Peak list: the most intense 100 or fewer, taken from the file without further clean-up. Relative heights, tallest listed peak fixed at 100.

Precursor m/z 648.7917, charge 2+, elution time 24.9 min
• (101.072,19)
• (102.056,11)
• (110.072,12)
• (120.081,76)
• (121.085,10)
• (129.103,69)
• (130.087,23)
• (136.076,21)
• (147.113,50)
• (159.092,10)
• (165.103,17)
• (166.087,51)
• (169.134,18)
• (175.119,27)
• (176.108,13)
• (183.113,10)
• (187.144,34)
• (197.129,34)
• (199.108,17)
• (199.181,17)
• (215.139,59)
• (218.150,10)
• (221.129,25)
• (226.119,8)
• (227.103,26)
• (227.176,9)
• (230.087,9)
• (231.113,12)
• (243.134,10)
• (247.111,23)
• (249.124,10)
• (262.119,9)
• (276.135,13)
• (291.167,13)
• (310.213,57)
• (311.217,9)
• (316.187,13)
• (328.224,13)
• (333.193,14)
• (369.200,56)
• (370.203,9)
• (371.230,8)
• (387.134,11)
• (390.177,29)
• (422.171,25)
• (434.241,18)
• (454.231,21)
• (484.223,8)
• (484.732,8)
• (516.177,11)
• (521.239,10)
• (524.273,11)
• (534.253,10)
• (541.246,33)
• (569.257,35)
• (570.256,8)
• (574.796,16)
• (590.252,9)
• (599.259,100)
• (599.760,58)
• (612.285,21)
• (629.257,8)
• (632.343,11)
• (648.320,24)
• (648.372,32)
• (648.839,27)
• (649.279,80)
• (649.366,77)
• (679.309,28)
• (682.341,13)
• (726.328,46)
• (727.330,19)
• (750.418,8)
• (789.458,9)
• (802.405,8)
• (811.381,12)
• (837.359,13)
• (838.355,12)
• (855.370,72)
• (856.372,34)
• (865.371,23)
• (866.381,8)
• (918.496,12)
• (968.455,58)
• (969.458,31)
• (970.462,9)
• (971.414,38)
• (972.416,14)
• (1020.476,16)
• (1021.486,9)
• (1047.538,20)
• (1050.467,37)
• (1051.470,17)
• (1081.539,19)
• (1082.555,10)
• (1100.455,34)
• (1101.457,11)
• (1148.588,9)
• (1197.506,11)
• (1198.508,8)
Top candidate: VM(ox)GQWGTVC(cam)DK
Confidence in the match: firm, 99%
Modified residues: oxidation on M2 and carbamidomethylation on C9 | Calculated monoisotopic mass: 1295.5638 Da | Explained intensity: 22% | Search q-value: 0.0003 | Protein match: Deleted in malignant brain tumors 1 protein-like (LOC116301324, A0A6P8IHA4) | Location: 269-279 | Precursor neutral mass: 1295.569 Da | Order not fixed by the main ion series: G3-W5, G6-T7, C9-D10
Identified fragments: 599.259: y10 2+, 129.103: y1-H2O, 599.760: y10 2+ isotope, 147.113: y1, 1050.467: y9, 679.309: y6, 422.171: y3, 130.087: y1-NH3, 247.111: b2, 101.072: Q immonium, 1051.470: y9 isotope, 276.135: a3, 1197.506: y10, 159.092: W immonium, 521.239: y4, 183.113: b2-CH4SO, 590.252: y10-H2O 2+, 1198.508: y10 isotope

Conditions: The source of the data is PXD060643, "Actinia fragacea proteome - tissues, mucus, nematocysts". The biological material was derived from Actinia fragacea. The sample: extract: SDT buffer protein extract, trypsin digest. Proteolytic enzyme: trypsin. Data were collected with HCD fragmentation on Q Exactive HF.